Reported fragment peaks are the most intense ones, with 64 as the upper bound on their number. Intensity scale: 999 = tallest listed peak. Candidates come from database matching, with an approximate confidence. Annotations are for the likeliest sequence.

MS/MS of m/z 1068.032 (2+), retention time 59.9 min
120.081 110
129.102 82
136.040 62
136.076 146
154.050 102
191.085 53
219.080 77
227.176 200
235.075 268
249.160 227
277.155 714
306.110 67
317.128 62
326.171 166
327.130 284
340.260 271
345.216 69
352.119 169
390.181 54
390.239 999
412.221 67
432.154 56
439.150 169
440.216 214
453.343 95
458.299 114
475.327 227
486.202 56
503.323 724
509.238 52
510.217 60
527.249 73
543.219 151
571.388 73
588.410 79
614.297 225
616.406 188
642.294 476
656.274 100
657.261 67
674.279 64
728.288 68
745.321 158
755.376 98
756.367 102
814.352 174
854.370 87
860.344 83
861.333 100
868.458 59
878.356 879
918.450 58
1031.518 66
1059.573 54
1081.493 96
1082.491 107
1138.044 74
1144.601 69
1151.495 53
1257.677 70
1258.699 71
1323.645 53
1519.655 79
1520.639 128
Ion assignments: 136.076 is immonium Y | 191.085 is int M(ox)A-CO | 219.080 is int M(ox)A | 227.176 is int IL | 235.075 is int SM(ox) | 249.160 is a(2) | 277.155 is b(2) | 306.110 is int SM(ox)A | 317.128 is int C(cam)GV | 326.171 is int PLD | 327.130 is int PDN | 340.260 is int ILL | 352.119 is y(3) | 390.239 is b(3) | 432.154 is int DC(cam)GV | 439.150 is y(4) | 440.216 is int PDNL | 475.327 is a(4) | 486.202 is int PLDC(cam) | 503.323 is b(4) | 527.249 is int PDNLS | 588.410 is a(5) | 616.406 is b(5) | 642.294 is int PLDC(cam)GV | 674.279 is int PDNLSM(ox) | 814.352 is y(8)-CH4SO | 860.344 is y(8)-H2O | 861.333 is y(8)-NH3 | 878.356 is y(8) | 1519.655 is y(14)
Candidate sequences:
1. LYILLPLDC(cam)GVPDNLSM(ox)AD	0.90
Modified residues: carbamidomethylation on C9 and oxidation on M17
Monoisotopic mass: 2134.0326 Da
Species: Homo sapiens
Observed mass: 2134.049 Da
Peptide ends: one end was not made by the enzyme
Stretches of unproven order: L1-Y2, P6-V11, P12-L15, M17-D19

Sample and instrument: Taxon: Homo sapiens. Protease used: trypsin. Instrument: Q Exactive; fragmentation: HCD.